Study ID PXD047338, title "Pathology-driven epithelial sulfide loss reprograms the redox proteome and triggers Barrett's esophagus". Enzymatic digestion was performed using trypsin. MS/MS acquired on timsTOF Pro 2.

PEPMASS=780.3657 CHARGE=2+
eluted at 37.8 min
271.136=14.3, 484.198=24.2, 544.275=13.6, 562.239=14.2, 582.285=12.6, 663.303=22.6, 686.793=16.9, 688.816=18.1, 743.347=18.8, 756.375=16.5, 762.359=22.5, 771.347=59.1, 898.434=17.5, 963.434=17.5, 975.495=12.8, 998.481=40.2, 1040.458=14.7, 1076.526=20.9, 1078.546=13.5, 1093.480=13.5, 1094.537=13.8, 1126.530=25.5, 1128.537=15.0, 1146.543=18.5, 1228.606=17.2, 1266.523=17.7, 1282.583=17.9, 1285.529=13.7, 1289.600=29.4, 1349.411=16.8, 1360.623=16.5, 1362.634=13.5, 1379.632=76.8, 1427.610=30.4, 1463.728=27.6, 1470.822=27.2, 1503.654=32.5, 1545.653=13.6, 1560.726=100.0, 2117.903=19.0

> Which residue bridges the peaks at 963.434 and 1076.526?
With a residue mass of 113.084, leucine or isoleucine (L/I) matches the gap of 113.092.

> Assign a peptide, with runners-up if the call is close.
1. AQAYQTGKDISTNY - 99%

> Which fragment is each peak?
y4+ 484.198, y9+ 998.481, y10+ +Q 1126.530, y11+ +Y 1289.600, y12+ +A 1360.623, b3+ +AQA 271.136, b6+ +YQT 663.303, b9+ +GKD 963.434, b10+ +I 1076.526, b11++ +S 582.285, b11-NH3+ 1146.543, precursor-H2O++ 771.347

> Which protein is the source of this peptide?
Endoplasmin (HSP90B1, P14625), residues 664 to 677.

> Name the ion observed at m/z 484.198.
m/z 484.198 is due to y4+, that is, the last 4 residues (STNY), charge 1+.

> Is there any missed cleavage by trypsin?
Total missed: 1 (after K8).